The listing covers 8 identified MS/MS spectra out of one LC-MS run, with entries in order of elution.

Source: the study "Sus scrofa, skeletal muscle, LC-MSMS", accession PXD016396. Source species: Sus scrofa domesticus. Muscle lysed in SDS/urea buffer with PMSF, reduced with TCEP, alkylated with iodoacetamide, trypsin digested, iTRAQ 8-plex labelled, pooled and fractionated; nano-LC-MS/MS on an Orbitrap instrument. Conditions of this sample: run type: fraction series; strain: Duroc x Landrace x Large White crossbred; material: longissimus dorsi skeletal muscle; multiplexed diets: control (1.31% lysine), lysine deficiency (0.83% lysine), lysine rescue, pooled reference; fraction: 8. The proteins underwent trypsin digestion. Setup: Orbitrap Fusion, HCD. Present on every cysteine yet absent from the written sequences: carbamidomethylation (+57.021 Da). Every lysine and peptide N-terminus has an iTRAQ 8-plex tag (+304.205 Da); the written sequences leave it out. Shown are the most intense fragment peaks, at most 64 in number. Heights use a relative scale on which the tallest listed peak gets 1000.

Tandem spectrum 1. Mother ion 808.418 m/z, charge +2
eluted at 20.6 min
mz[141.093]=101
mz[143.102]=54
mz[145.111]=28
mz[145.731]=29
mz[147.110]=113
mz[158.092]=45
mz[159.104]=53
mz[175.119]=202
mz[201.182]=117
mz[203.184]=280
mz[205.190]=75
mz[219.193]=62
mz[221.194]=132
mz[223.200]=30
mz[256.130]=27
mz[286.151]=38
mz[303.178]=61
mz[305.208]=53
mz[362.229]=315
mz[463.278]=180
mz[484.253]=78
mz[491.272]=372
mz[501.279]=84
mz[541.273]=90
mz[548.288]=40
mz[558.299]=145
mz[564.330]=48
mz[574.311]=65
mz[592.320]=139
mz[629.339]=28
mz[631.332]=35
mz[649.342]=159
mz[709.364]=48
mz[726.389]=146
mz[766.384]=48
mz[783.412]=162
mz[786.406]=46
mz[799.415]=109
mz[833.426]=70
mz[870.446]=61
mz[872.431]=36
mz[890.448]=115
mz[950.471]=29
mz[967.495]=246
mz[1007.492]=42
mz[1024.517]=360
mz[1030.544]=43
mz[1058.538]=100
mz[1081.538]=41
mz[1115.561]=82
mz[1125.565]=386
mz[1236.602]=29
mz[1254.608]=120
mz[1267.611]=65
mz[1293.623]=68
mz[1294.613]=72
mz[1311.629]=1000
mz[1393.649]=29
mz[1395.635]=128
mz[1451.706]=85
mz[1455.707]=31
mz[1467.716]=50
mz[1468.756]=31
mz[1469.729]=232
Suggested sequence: GETGPSGPAGPTGAR [secure]
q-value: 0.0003
Taxon: Sus scrofa
Fragment matches: y13 1125.57, b2 491.27, y12 1024.52, b1 362.23, y11 967.50, y1 175.12, a2 463.28, y9 783.41, b4 649.34, y8 726.39, y6 558.30, b3 592.32, y14 1254.61, b7 890.45, parent-H2O²⁺ 799.42, b9 1058.54, y6-NH3 541.27, y5 501.28, b10 1115.56, y11²⁺ 484.25, b6 833.43, b3-H2O 574.31, y10 870.45, y3 303.18, y9-NH3 766.38, y8-NH3 709.36, a3 564.33, y1-NH3 158.09, a9 1030.54, y12-NH3 1007.49, y3-NH3 286.15, b7-H2O 872.43, b4-H2O 631.33, y11-NH3 950.47, y14-H2O 1236.60, y7 629.34, int. TGP 256.13

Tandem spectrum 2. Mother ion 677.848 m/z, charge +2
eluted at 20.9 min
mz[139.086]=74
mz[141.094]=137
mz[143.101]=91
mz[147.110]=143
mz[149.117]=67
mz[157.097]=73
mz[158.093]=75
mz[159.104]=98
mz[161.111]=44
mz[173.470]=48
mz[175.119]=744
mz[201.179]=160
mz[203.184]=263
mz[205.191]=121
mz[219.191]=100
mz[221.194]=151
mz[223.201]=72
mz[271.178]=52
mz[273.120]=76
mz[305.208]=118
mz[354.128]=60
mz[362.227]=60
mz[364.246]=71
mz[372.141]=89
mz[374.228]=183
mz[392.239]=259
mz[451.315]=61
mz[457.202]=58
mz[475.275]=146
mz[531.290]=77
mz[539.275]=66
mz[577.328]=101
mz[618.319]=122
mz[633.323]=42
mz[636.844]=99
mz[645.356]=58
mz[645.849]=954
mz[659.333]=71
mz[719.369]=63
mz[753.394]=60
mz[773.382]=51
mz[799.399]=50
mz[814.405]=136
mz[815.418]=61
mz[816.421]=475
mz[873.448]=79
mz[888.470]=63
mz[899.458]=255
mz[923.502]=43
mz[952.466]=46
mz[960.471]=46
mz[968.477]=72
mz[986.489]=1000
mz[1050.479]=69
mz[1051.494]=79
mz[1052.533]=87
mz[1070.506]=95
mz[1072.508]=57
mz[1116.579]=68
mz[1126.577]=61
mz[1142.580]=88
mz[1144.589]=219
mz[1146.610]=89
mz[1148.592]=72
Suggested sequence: SM[+15.9949]PTSGALDR [secure]
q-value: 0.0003
Fragment matches: parent-CH4SO²⁺ 645.85, y1 175.12, y8 816.42, b1 392.24, y9-CH4SO 899.46, y6 618.32, y5 531.29, y2-NH3 273.12, y1-NH3 158.09, a1 364.25, b9-CH4SO 1116.58, b2 539.28, b7-CH4SO 888.47, y7 719.37, y8-NH3 799.40, b7 952.47

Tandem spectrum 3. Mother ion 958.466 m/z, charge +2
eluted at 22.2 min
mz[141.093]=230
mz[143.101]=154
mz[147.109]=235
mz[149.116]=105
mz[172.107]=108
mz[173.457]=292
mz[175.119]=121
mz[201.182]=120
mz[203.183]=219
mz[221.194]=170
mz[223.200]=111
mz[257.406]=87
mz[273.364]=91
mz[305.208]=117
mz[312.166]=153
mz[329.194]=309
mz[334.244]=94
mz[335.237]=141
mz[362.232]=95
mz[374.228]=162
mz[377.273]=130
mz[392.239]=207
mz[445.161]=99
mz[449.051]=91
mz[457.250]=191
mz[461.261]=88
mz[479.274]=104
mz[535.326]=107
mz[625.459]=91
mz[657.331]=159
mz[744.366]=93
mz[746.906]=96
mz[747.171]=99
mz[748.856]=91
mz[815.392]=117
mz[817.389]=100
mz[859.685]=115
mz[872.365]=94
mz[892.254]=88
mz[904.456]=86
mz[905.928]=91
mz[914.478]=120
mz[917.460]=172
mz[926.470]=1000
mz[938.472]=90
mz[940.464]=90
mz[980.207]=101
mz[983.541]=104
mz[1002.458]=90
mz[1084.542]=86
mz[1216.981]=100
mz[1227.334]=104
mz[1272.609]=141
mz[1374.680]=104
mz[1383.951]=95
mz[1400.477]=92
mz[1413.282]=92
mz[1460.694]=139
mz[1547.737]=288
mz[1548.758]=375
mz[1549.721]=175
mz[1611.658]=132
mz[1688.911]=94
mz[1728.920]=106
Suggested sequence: SSTTSSM[+15.9949]VASAEQPGR [secure]
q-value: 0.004
Taxon: Sus scrofa
Fragment matches: parent-CH4SO²⁺ 926.47, y3 329.19, b1 392.24, y4 457.25, y6 657.33, y3-NH3 312.17, y13-CH4SO 1272.61, y15-CH4SO 1460.69, y1 175.12, y9 914.48, y8 815.39, b2 479.27, y7 744.37, b7-CH4SO 938.47, b7 1002.46, b2-H2O 461.26, y11-CH4SO 1084.54

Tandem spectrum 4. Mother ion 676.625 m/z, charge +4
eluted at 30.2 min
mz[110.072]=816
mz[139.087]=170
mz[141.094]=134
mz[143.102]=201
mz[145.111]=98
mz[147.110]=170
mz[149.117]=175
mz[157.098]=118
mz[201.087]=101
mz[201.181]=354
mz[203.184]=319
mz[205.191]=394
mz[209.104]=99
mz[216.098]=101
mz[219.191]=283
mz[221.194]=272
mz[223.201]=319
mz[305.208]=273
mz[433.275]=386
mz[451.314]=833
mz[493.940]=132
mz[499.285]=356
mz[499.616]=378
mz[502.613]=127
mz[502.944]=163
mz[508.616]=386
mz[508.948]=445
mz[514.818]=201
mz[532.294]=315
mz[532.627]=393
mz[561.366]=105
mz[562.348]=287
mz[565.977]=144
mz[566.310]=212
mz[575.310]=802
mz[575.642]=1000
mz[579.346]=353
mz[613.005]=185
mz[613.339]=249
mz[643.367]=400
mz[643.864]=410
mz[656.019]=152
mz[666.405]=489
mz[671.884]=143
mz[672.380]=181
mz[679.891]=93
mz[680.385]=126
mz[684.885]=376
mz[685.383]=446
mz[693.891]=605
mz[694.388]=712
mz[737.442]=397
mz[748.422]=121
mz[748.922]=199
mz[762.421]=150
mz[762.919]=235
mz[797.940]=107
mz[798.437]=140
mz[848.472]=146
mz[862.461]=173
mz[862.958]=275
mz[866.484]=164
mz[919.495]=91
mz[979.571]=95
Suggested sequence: QKYEETHAELEASQK [secure]
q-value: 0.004
Fragment matches: b9³⁺ 575.64, y1 451.31, H immonium 110.07, b6²⁺ 694.39, y3 666.41, b6-H2O²⁺ 685.38, b7³⁺ 508.95, b5²⁺ 643.86, y4 737.44, b8³⁺ 532.63, b1 433.28, b4²⁺ 579.35, y2-NH3 562.35, b9²⁺ 862.96, b10³⁺ 613.34, b7²⁺ 762.92, b3²⁺ 514.82, parent-NH3⁴⁺ 672.38, y5 866.48, y5-H2O 848.47, b8²⁺ 798.44, y2-H2O 561.37, int. AE 201.09, int. SQ 216.10, int. HA 209.10, y6 979.57, b10²⁺ 919.50

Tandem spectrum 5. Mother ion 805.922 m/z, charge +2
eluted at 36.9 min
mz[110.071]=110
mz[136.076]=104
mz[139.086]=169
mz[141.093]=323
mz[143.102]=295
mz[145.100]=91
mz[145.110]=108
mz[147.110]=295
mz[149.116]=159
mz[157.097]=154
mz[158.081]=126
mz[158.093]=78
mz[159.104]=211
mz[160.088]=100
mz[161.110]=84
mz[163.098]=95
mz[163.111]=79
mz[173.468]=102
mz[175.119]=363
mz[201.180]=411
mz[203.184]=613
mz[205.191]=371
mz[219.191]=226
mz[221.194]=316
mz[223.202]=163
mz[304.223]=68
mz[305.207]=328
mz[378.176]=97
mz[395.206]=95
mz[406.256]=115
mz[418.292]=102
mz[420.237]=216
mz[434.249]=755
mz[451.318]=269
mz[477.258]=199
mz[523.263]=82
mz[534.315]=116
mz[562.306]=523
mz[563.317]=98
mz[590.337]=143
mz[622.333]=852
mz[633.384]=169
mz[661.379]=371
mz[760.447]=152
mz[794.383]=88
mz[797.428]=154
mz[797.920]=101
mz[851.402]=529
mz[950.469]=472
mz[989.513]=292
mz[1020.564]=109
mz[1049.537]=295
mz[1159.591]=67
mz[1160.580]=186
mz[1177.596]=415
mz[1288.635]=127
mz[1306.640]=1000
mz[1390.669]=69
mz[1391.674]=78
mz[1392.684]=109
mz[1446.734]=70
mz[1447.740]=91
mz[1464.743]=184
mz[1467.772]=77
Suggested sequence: EQVVGGDVQGYR [secure]
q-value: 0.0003
Fragment matches: y5 622.33, b1 434.25, y8 851.40, b2 562.31, y9 950.47, y11 1177.60, b3 661.38, y1 175.12, y10 1049.54, b7 989.51, y11-NH3 1160.58, a3 633.38, int. VG 157.10, parent-NH3²⁺ 797.43, b4 760.45, a2 534.32, a1 406.26, Y immonium 136.08, y3-NH3 378.18, y3 395.21, y7 794.38, y4 523.26, y1-NH3 158.09, y11-H2O 1159.59

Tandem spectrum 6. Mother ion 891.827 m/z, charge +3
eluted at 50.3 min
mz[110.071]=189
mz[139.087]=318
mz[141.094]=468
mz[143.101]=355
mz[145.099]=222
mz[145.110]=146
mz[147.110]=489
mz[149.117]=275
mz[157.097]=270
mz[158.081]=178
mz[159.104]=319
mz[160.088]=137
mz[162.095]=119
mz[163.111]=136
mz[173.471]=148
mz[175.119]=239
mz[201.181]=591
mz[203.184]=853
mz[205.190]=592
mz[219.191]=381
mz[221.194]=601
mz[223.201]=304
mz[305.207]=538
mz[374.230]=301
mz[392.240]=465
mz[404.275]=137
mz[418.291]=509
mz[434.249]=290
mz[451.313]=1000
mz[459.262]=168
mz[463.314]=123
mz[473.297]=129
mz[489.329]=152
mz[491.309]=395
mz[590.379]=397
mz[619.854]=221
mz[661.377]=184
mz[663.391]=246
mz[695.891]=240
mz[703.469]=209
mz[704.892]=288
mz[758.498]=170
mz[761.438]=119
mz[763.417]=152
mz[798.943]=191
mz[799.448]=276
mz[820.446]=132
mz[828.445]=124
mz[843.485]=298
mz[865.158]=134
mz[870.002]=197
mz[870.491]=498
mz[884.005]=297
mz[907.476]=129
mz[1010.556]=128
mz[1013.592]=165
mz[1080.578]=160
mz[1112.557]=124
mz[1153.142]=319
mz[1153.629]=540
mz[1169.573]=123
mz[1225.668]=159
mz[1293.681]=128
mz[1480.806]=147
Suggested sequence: SVVLMSHLGRPDGIPM[+15.9949]PDK [probable]
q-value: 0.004
Fragment matches: y1 451.31, intact tag 305.21, parent-CH4SO³⁺ 870.49, b1 392.24, b3 590.38, b2 491.31, y5-CH4SO 843.49, b14²⁺ 884.01, b12²⁺ isotope 799.45, y3 663.39, b4 703.47, b12²⁺ 798.94, H immonium 110.07, y9-CH4SO 1225.67, y5 907.48, b2-H2O 473.30, a2 463.31

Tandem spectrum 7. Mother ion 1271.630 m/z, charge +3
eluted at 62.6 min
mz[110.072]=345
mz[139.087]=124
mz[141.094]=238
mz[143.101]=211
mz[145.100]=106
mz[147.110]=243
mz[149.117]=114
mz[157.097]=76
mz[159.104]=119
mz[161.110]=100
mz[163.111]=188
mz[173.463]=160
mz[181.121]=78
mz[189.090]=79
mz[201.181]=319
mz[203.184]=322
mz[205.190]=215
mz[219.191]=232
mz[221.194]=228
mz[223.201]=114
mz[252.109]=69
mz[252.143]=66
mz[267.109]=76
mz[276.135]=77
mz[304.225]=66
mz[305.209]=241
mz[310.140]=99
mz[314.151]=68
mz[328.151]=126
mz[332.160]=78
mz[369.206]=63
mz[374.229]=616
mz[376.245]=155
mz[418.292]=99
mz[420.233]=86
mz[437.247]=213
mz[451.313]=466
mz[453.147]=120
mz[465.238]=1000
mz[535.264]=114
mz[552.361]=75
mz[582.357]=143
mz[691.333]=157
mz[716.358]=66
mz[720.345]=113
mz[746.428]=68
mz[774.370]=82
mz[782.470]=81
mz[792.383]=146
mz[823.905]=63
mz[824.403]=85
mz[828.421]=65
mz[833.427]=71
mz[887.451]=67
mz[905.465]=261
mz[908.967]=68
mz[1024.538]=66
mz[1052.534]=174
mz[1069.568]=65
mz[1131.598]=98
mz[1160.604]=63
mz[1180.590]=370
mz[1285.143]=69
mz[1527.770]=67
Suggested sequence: CPETLFQPSFIGM[+15.9949]ESAGIHETTYNSIMK [probable]
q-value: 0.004
Fragment matches: b1 465.24, y1 451.31, b7 1180.59, H immonium 110.07, b5 905.47, intact tag 305.21, a1 437.25, b6 1052.53, b3 691.33, b4 792.38, y2 582.36, int. PET 328.15, int. PET-H2O 310.14, b4-H2O 774.37, y4 782.47, int. PSF 332.16, int. PSF-H2O 314.15, y10 1527.77, b5-H2O 887.45, int. PETLFQ 716.36, a6 1024.54

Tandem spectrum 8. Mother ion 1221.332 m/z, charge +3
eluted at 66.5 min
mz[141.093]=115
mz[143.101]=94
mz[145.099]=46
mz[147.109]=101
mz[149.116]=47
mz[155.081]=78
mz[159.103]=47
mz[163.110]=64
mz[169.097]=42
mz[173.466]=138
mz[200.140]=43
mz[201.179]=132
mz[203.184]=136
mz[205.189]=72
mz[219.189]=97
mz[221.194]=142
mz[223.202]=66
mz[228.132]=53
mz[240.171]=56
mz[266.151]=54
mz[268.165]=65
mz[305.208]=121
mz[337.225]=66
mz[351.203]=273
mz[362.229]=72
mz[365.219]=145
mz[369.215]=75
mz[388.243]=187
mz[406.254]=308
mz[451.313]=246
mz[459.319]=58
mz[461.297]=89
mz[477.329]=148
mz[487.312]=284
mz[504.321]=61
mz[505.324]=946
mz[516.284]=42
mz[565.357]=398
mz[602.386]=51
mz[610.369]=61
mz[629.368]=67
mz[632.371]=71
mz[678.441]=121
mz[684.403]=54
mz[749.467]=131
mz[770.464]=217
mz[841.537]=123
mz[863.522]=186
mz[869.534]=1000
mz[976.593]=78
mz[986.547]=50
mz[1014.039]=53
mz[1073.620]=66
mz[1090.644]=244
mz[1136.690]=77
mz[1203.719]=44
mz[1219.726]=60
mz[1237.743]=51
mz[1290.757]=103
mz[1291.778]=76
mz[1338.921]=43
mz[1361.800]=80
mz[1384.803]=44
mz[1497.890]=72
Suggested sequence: TVPPAVPGITFLSGGQSEEEASINLNAINK [secure]
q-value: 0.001
Fragment matches: b6 869.53, b2 505.32, y2 565.36, b1 406.25, b2-H2O 487.31, y1 451.31, y7 1090.64, b5 770.46, y5 863.52, a2 477.33, int. VPPA 365.22, a6 841.54, intact tag 305.21, y3 678.44, y9 1290.76, y10 1361.80, y6 976.59, int. PG 155.08, b9 1136.69, b12 1497.89, y7-NH3 1073.62, int. PAV 268.17, b10-H2O 1219.73, int. IN 228.13, b10 1237.74, y8 1203.72, b11 1384.80, int. IN-CO 200.14, int. PA 169.10